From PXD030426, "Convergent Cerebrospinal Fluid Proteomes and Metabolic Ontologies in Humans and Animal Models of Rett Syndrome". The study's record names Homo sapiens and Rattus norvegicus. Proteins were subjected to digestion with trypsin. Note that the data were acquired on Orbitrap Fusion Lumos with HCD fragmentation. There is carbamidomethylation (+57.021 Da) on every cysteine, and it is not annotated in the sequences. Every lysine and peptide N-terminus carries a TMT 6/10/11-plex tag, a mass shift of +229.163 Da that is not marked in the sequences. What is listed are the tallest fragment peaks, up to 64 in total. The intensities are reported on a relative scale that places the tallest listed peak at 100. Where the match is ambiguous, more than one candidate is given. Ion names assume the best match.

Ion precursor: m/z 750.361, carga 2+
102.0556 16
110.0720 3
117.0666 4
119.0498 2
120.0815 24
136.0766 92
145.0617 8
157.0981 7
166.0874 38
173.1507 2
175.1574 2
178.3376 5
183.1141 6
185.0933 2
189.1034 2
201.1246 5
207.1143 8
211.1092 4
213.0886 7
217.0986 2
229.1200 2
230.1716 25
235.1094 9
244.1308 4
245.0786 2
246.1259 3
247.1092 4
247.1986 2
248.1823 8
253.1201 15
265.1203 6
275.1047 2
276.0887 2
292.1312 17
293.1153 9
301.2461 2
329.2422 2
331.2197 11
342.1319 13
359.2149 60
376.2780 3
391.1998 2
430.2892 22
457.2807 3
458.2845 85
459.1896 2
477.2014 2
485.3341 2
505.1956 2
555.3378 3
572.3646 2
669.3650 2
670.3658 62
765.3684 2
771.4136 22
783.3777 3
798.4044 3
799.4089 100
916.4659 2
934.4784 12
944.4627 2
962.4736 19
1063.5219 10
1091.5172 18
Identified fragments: 166.0874 y1+; 253.1201 y2+; 359.2149 b1+; 458.2845 b2+; 555.3378 b3+; 670.3658 b4+; 799.4089 b5+; 962.4736 b6+; 1091.5172 b7+; 235.1094 y2-H2O+; 292.1312 y3-H2O+; 391.1998 y4-H2O+; 944.4627 b6-H2O+; 331.2197 a1+; 430.2892 a2+; 771.4136 a5+; 934.4784 a6+; 1063.5219 a7+; 117.0666 internal GS-CO; 145.0617 internal GS; 157.0981 internal VG; 185.0933 internal PD-CO; 201.1246 internal EV-CO; 211.1092 internal EV-H2O; 213.0886 internal PD; 229.1200 internal EV; 244.1308 internal VGS; 245.0786 internal DE; 265.1203 internal EY-CO; 275.1047 internal EY-H2O; 293.1153 internal EY; 342.1319 internal PDE; 505.1956 internal PDEY; 102.0556 imm(E); 120.0815 imm(F); 136.0766 imm(Y); 230.1716 cleaved tag
Peptide: EVPDEYEVGSF 0.99
Mods: only the fixed ones; Molecular formula: C65[13C]4H99N12[15N]O24; Explained intensity: 91%; Backbone bonds with an ion: 9 of 10; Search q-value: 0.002; From protein: Dickkopf-related protein 3 (DKK3, Q9UBP4); Species: Homo sapiens; Order not fixed by the main ion series: V8-G9